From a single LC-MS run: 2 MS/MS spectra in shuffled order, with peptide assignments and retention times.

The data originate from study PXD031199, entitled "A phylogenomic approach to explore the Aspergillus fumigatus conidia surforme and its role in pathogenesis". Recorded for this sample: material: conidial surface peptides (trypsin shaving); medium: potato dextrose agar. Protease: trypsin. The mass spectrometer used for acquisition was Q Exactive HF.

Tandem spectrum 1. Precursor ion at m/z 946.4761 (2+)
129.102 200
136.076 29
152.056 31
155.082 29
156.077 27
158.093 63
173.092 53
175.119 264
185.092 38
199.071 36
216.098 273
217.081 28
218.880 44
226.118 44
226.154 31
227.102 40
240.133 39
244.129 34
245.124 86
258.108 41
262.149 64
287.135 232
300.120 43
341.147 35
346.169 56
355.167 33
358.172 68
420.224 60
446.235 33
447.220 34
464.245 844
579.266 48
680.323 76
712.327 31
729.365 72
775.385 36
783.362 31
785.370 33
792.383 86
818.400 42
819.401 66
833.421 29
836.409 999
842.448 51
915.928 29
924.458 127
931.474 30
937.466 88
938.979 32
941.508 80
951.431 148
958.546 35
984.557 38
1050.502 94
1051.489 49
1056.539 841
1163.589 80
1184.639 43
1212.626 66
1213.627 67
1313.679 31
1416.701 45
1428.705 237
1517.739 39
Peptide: SQAATNRLVDGVTDTTSR - near certain
Ion assignments: y8 at 836.409; y4 at 464.245; b10 at 1056.539; b2 at 216.098; y1 at 175.119; b14 at 1428.705; b3 at 287.135; y9 at 951.431; y10 at 1050.502; p-H2O++ at 937.466; y2-NH3 at 245.124; b9 at 941.508; y11 at 1163.589; y6 at 680.323; b7 at 729.365; b4 at 358.172; b12 13C at 1213.627; b12 at 1212.626; y2 at 262.149; y1-NH3 at 158.093; y3-NH3 at 346.169; internal-AT at 173.092; b8 at 842.448; y5 at 579.266; y13-NH3 at 1416.701; internal-AAT-H2O at 226.118; a12 at 1184.639; y8-H2O at 818.400; y14-NH3 at 1517.739; b2-NH3 at 199.071; b4-NH3 at 341.147; y4-NH3 at 447.220; internal-AAT at 244.129; y4-H2O at 446.235; b7-NH3 at 712.327; b13 at 1313.679; internal-AT-H2O at 155.082; internal-TD at 217.081
Elution time: 40.0 minutes

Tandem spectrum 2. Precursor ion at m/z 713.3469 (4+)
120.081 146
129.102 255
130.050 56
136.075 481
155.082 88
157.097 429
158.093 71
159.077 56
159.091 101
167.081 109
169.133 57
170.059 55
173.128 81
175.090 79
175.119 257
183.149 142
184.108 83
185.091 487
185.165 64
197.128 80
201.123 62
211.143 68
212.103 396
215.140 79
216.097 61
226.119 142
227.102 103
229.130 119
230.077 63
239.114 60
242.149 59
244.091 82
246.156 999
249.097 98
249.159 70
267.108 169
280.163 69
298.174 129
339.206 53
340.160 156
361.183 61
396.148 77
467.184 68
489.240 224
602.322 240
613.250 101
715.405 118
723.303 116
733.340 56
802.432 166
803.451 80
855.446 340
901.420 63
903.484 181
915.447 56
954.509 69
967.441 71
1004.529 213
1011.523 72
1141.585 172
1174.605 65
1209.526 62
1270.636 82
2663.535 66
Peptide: SPIPNQTGDGAYLEHEHTTSLLQDAR - near certain
Ion assignments: y2 at 246.156; b2 at 185.091; immonium Y at 136.075; a2 at 157.097; internal-PN at 212.103; y1 at 175.119; y5 at 602.322; y4 at 489.240; y9 at 1004.529; y8 at 903.484; y10 at 1141.585; internal-EH at 267.108; y7 at 802.432; internal-PNQ at 340.160; internal-PI-CO at 183.149; b3 at 298.174; y2-NH3 at 229.130; y6 at 715.405; b2-H2O at 167.081; internal-PNQTGD at 613.250; internal-EH-H2O at 249.097; internal-PN-CO at 184.108; y11 at 1270.636; internal-QD at 244.091; internal-SL-CO at 173.128; internal-EHE at 396.148; b10 at 967.441; y1-NH3 at 158.093; b3-H2O at 280.163; internal-PI at 211.143; internal-GDG at 230.077; internal-SL at 201.123; y3 at 361.183; internal-QD-CO at 216.097; internal-HT at 239.114; internal-LQ at 242.149; internal-TG at 159.077
Elution time: 47.2 minutes